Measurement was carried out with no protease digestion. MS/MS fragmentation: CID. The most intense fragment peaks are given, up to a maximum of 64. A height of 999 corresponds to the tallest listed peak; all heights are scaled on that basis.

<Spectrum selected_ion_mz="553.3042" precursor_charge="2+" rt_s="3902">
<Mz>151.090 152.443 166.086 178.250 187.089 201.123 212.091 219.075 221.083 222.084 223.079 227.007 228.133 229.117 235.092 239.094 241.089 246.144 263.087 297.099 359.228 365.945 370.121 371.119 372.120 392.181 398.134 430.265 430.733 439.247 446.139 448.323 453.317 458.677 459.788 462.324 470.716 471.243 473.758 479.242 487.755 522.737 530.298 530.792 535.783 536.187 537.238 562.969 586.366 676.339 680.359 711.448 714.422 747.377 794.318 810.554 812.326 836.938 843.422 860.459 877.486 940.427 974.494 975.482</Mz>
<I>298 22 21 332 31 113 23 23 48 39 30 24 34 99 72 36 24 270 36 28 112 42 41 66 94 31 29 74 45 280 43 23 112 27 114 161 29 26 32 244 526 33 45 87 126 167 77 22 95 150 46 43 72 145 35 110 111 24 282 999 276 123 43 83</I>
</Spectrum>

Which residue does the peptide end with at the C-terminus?
It is leucine or isoleucine (L/I).

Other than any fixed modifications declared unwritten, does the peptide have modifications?
None to report.

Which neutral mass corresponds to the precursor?
Result 1104.594 Da; calc: (m/z − 1.00728) × 2.

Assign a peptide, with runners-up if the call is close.
DIYQRALNL [high]

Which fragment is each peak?
246.144,y2
359.228,y3
430.265,y4
586.366,y5
714.422,y6
877.486,y7
439.247,y7++
229.117,b2
392.181,b3
676.339,b5
747.377,b6
860.459,b7
430.733,b7++
974.494,b8
487.755,b8++
228.133,y2-H2O
479.242,b8-NH3++
201.123,a2